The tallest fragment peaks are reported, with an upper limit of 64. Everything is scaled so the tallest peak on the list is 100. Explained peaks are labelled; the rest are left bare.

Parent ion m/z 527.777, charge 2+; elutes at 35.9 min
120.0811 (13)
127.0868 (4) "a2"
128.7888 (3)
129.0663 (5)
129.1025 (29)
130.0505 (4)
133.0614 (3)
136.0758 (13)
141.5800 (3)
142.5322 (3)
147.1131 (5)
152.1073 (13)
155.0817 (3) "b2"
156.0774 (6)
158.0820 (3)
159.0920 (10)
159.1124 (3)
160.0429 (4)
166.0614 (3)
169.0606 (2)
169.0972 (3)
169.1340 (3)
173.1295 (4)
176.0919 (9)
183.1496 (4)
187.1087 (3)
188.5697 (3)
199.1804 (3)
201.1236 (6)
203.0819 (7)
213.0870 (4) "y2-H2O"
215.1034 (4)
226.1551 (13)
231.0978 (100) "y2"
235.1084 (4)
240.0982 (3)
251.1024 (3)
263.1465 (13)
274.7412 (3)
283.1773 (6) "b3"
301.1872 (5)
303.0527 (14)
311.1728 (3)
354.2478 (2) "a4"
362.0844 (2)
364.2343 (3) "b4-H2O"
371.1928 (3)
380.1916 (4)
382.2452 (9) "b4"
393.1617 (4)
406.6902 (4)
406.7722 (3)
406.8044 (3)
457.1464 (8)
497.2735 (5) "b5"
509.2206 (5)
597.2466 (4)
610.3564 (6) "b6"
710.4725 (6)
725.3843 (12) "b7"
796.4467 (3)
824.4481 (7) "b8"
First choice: GPKVDIDVPD
Chance of being right: 0.99
PTMs: none; Calculated mass: 1053.5342 Da; Cleavages seen: 7 of 9; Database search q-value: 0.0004; Protein match: Neuroblast differentiation-associated protein AHNAK (AHNAK, Q09666); Organism: Homo sapiens; Neutral mass: 1053.539 Da; Termini: one end was not made by the enzyme

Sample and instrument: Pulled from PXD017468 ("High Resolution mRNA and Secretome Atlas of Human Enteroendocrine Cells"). The analysed material came from Homo sapiens. Sample details: material: organoid conditioned medium; treatment: forskolin; dose: 10 µM; time: 24 h secretion after 5 days differentiation; extract: 10 kDa filtrate, endogenous peptides. The digestion used trypsin. MS2 spectra: HCD, acquired on Q Exactive HF.